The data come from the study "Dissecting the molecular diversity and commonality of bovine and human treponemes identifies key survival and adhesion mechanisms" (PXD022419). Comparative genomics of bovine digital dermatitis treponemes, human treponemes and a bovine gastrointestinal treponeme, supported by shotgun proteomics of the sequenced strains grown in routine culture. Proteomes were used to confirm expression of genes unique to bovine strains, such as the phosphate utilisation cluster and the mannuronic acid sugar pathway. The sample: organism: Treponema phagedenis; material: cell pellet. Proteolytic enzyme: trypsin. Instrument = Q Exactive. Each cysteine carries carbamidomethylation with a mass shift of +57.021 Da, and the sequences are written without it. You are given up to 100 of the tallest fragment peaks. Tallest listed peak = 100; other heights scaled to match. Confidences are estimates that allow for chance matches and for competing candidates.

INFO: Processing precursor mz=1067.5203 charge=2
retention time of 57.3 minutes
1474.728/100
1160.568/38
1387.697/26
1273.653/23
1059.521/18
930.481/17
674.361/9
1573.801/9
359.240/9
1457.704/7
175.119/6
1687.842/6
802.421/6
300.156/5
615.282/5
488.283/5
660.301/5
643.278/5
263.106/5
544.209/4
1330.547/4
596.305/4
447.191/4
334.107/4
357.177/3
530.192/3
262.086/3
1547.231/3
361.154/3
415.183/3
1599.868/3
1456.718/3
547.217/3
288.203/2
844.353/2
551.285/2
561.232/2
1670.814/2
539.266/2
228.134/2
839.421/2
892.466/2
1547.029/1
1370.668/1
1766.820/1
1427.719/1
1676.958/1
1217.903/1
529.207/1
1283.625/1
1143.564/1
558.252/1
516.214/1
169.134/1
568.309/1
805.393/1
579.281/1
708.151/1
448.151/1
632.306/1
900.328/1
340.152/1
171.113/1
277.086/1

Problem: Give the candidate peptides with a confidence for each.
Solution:
1. IGEM[Oxidation]NVSNLTEQQWEALR	firm, 99%

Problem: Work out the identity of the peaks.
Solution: 175.119 y1, 288.203 y2, 359.240 y3, 488.283 y4, 674.361 y5, 802.421 y6, 930.481 y7, 1059.521 y8, 1160.568 y9, 1273.653 y10, 1387.697 y11, 1474.728 y12, 1573.801 y13, 1687.842 y14, 171.113 b2, 300.156 b3, 447.191 b4, 561.232 b5, 660.301 b6, 1370.668 y11-NH3, 1456.718 y12-H2O, 1457.704 y12-NH3, 1670.814 y14-NH3, 544.209 b5-NH3, 596.305 b6-CH4SO, 643.278 b6-NH3, 844.353 b8-NH3, 632.306 a6, 228.134 internal NL, 262.086 internal M[Oxidation]N, 277.086 internal EM[Oxidation], 334.107 internal GEM[Oxidation], 361.154 internal M[Oxidation]NV, 448.151 internal GEM[Oxidation]N

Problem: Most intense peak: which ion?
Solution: m/z 1474.728 is assigned as y12, that is, the last 12 residues (SNLTEQQWEALR), charge 1+.

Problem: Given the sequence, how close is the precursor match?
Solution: The mass error is +4.7 ppm, as the calculated m/z is 1067.5153.

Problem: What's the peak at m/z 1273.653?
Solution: You are looking at y10 at m/z 1273.653, which corresponds to the last 10 residues (LTEQQWEALR), charge 1+.